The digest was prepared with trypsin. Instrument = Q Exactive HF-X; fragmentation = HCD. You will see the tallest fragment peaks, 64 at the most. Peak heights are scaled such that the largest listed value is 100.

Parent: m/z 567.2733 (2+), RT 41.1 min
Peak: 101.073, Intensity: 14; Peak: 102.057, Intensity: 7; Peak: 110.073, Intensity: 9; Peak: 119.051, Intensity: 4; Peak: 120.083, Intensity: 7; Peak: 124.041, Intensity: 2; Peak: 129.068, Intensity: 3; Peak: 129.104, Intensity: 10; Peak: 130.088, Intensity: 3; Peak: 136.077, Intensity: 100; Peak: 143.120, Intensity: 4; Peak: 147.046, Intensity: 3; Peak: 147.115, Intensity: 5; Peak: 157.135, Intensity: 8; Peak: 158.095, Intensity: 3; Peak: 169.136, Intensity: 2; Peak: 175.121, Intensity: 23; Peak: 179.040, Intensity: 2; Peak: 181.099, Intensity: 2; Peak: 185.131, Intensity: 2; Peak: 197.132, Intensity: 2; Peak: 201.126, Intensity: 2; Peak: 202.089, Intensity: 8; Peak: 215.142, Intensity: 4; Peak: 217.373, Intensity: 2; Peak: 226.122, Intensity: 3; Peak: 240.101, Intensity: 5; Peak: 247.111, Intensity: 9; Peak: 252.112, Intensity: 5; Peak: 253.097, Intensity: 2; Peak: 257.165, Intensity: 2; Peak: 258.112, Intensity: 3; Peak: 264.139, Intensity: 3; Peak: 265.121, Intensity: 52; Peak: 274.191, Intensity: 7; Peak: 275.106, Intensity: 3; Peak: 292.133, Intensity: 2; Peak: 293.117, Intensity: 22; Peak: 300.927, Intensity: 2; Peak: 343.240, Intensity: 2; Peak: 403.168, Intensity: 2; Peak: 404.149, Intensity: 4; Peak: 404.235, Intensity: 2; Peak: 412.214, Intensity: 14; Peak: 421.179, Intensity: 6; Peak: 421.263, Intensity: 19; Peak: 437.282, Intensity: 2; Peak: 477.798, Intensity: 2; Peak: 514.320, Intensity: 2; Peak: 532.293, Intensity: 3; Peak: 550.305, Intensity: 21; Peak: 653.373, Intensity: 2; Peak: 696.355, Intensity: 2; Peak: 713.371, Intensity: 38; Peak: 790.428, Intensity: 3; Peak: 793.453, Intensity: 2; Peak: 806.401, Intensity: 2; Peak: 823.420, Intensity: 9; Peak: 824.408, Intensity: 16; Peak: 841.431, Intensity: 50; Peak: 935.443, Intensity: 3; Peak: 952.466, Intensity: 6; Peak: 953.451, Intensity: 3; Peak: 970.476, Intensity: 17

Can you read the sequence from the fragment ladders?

The precursor at m/z 567.2733, charge 2+, has a neutral mass of 1132.532 Da.

Reading from the C-terminal end, the y series starts at water plus a proton (19.018):
y1 175.121: +156.103 = R
y2 274.191: +99.070 = V
y3 421.263: +147.072 = F
y4 550.305: +129.042 = E
y5 713.371: +163.066 = Y
y6 841.431: +128.060 = Q
y7 970.476: +129.045 = E
From the last y ion to the intact peptide (MH+): 163.06 = Y

b series, read from the N-terminus, starting from a proton (1.007):
b2 293.117: +292.110 = a gap consistent with E + Y
b3 421.179: +128.062 = Q

The peptide comes out as YEQYEFVR, calculated mass 1132.519 Da.

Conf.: 0.99
Labelled peaks:
136.077	imm. Y
265.121	a2
841.431	y6
713.371	y5
175.121	y1
293.117	b2
550.305	y4
421.263	y3
970.476	y7
824.408	y6-17
412.214	y6-18^2
101.073	imm. Q
823.420	y6-18
274.191	y2
120.083	imm. F
102.057	imm. E
421.179	b3
952.466	y7-18
240.101	EQ-18 internal
404.149	b3-17
275.106	b2-18
953.451	y7-17
532.293	y4-18
258.112	EQ internal
264.139	QY-28 internal
158.095	y1-17
404.235	y3-17
257.165	y2-17
292.133	QY internal
403.168	b3-18